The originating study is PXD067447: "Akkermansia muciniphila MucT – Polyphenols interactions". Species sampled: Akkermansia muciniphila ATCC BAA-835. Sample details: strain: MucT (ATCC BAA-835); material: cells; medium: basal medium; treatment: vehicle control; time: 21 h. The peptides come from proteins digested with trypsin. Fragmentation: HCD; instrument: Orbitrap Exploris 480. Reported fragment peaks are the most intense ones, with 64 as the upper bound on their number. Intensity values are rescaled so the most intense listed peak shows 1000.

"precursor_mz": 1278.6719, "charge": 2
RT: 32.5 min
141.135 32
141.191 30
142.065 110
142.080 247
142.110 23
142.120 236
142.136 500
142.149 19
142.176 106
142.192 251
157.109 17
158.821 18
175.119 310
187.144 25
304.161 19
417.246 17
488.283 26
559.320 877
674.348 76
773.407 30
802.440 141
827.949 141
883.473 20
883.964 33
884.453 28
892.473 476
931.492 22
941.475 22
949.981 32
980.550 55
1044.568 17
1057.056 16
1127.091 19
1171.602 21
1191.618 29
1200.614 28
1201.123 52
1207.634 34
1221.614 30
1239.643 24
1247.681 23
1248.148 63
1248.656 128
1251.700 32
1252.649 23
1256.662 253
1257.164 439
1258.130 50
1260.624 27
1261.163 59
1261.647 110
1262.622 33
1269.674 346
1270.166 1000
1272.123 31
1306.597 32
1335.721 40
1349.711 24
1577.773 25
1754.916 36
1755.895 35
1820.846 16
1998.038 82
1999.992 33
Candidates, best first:
1. TIGATTLDEYRKYIEKDAALER, probability 99%
Modified residues: none; Molecular formula: C112H182N30O38; Share of listed intensity explained: 56%; Cleavages seen: 16 of 21; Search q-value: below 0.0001; Protein match: Chaperone protein ClpB (clpB, B2UQD4); Protein's organism: Akkermansia muciniphila; Precursor neutral mass: 2555.329 Da; Order not shown by the fragments: T1-I2, G3-T5, T6-L7, Y10-R11
Ion assignments:
141.135 32 = ?
141.191 30 = ?
142.065 110 = ?
142.080 247 = ?
142.110 23 = ?
142.120 236 = ?
142.136 500 = ?
142.149 19 = ?
142.176 106 = ?
142.192 251 = ?
157.109 17 = y1-H2O
158.821 18 = ?
175.119 310 = y1
187.144 25 = a2
304.161 19 = y2
417.246 17 = y3
488.283 26 = y4
559.320 877 = y5
674.348 76 = y6
773.407 30 = b8
802.440 141 = y7
827.949 141 = y13²⁺
883.473 20 = y14-H2O²⁺
883.964 33 = y14-NH3²⁺
884.453 28 = ?
892.473 476 = y14²⁺
931.492 22 = y8
941.475 22 = y15-NH3²⁺
949.981 32 = y15²⁺
980.550 55 = ?
1044.568 17 = y9
1057.056 16 = y17²⁺
1127.091 19 = b20²⁺
1171.602 21 = y20²⁺
1191.618 29 = b21²⁺
1200.614 28 = ?
1201.123 52 = ?
1207.634 34 = y10
1221.614 30 = b11
1239.643 24 = ?
1247.681 23 = ?
1248.148 63 = ?
1248.656 128 = ?
1251.700 32 = ?
1252.649 23 = ?
1256.662 253 = ?
1257.164 439 = ?
1258.130 50 = ?
1260.624 27 = ?
1261.163 59 = ?
1261.647 110 = ?
1262.622 33 = ?
1269.674 346 = prec-H2O²⁺
1270.166 1000 = prec-NH3²⁺
1272.123 31 = ?
1306.597 32 = ?
1335.721 40 = y11
1349.711 24 = b12
1577.773 25 = ?
1754.916 36 = b15
1755.895 35 = ?
1820.846 16 = ?
1998.038 82 = b17
1999.992 33 = ?